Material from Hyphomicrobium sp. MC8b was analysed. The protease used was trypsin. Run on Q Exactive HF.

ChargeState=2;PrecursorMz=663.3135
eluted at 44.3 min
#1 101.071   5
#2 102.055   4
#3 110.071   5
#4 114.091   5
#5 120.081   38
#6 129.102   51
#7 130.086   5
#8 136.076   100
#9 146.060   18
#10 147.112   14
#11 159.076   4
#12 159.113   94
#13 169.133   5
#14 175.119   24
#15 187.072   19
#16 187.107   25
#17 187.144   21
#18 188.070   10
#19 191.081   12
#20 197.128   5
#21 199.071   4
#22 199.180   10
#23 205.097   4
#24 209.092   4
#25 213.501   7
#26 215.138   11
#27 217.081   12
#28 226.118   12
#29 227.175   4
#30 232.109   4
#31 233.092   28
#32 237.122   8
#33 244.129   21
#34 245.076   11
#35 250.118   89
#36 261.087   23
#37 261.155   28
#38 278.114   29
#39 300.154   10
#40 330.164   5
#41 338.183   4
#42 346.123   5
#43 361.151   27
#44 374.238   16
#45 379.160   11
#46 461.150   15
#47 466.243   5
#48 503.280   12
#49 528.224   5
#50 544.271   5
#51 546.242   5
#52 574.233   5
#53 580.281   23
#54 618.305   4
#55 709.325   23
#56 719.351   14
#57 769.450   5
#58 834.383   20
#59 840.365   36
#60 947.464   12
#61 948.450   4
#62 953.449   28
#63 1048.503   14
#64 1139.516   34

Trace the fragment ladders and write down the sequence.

A precursor at m/z 663.3135 with charge 2+ means a neutral mass of 1324.612 Da.

y series, read from the C-terminus, beginning at water plus a proton (19.018):
y1 175.119: +156.101 = R
y2 338.183: +163.064 = Y
y3 466.243: +128.060 = Q
y4 580.281: +114.038 = N
y5 709.325: +129.044 = E
y6 840.365: +131.040 = M
y7 953.449: +113.084 = L/I
y? 1139.516: +186.067 = a gap that fits W, or A + D, or E + G (order open)
From the last y ion up to MH+: 186.10 = a gap that fits S + V (order open)

b ions: N-terminus first, starting mass one proton (1.007):
b2 187.107: +186.100 = a gap that fits S + V (order open)
b3 244.129: +57.022 = G

From b 244.129, y 953.449 and the neutral mass: 129.05 = E

These steps get as far as (186.100 Da)GELMENQYR, leaving the gaps open. Read L as L or I.

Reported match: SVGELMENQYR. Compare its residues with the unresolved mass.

186.100 Da is SV, whose residues add up to 186.100.
Total: 1324.608 Da calculated, 1324.612 Da from the precursor.

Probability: 99%
Peak assignments: 175.12 [y1], 338.18 [y2], 466.24 [y3], 580.28 [y4], 709.33 [y5], 840.37 [y6], 953.45 [y7], 1139.52 [y9], 187.11 [b2], 244.13 [b3], 226.12 [b3-H2O], 159.11 [a2], 300.15 [GEL internal], 101.07 [Imm-Q], 102.06 [Imm-E], 136.08 [Imm-Y]